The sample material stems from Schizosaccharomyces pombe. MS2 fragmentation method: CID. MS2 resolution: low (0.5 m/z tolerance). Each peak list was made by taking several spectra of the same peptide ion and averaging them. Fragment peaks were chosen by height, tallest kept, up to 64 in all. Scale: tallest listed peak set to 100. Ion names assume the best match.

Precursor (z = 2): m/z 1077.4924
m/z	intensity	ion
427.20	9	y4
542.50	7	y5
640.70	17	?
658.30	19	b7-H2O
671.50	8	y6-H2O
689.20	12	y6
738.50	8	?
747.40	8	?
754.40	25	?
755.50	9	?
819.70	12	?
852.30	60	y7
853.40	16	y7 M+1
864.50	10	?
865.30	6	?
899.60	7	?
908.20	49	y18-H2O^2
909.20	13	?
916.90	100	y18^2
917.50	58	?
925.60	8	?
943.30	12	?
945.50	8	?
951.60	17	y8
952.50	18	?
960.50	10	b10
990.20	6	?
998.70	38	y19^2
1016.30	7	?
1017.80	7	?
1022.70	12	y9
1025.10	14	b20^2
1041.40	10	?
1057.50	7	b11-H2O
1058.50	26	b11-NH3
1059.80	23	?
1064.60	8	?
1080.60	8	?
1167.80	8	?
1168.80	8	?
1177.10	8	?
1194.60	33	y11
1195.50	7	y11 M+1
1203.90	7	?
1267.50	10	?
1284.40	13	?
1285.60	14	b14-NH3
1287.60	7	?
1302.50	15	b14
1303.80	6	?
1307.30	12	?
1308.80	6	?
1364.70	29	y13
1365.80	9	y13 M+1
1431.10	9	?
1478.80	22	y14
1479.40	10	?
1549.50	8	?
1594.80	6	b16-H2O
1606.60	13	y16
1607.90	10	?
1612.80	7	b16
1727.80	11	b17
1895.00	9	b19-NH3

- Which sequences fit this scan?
  GTYPEGANGLDGAVYFDLAHS (0.99)

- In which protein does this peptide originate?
  Large ribosomal subunit protein mL41 (mrpl27, Q5WRL1), residues 73 to 93.